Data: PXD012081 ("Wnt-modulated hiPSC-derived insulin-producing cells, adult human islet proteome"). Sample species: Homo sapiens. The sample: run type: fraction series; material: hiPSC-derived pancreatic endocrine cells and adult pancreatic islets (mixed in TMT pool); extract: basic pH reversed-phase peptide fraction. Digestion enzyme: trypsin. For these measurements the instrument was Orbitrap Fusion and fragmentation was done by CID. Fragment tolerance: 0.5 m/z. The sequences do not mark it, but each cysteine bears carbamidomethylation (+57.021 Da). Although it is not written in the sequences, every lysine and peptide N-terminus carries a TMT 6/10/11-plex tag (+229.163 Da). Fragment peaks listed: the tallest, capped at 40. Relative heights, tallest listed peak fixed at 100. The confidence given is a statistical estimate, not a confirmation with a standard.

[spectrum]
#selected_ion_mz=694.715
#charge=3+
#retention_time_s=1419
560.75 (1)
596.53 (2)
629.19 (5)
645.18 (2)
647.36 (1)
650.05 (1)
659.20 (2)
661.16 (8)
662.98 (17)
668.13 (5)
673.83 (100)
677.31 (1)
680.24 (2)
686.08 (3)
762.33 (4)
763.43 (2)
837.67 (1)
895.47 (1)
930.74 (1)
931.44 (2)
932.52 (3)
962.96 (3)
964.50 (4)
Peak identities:
- 762.33: y5
- 662.98: b4
- 763.43: y5 isotope
Best candidate: DGNM(ox)QTAKPSAMK
How sure: 85%
Modifications: oxidation on M4 | Formula: C79[13C]12H155N20[15N]3O27S2 | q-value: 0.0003 | Protein's organism: Homo sapiens | Observed mass: 2081.123 Da | Order not shown by the fragments: D1-M4, Q5-K8, P9-K13